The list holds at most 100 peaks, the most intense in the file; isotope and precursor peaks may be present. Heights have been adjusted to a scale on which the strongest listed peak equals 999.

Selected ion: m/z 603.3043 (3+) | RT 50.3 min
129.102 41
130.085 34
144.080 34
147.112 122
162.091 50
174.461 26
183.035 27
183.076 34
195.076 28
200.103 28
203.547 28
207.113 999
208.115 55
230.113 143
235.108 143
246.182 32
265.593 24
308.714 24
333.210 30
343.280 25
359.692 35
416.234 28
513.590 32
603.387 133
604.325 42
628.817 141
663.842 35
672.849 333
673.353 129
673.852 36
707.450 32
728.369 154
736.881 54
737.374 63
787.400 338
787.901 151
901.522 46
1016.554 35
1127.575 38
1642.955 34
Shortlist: {"SFTQAQEDGHKVFSVK": 0.99}
Theoretical neutral mass: 1806.8901 Da
Mass error: +0.6 ppm
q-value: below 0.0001
Protein: Ketol-acid reductoisomerase (NADP(+)) (ilvC, P37253)
Protein positions: 52-67
Species: Bacillus subtilis
Order taken from the database: S1-F2, A5-E7, G9-H10, K11-F13
Ion assignments: 147.11 y1; 246.18 y2; 333.21 y3; 707.45 y6; 901.52 y8; 1016.55 y9; 672.85 y12^2+; 736.88 y13^2+; 787.40 y14^2+; 235.11 b2; 129.10 y1-H2O; 130.09 y1-NH3; 1127.58 y10-H2O; 628.82 y11-NH3^2+; 663.84 y12-H2O^2+; 728.37 y13-NH3^2+; 207.11 a2; 200.10 internal QA; 230.11 internal TQ; 208.12 a2 13C; 673.35 y12^2+ 13C; 673.85 y12^2+ 13C2; 787.90 y14^2+ 13C

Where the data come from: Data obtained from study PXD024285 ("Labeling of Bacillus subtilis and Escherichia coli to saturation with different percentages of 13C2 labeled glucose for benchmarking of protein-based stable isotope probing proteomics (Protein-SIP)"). The study's record names Escherichia coli and Bacillus subtilis subsp. subtilis 6051-HGW. Experimental condition: strain: ATCC 6051; material: cells; medium: Bacillus minimal medium with glucose; treatment: glucose-2-13C labeling; dose: 0% 13C2 glucose (natural abundance). The peptides come from proteins digested with trypsin. The instrument in this experiment was Q Exactive Plus; ions were fragmented by HCD.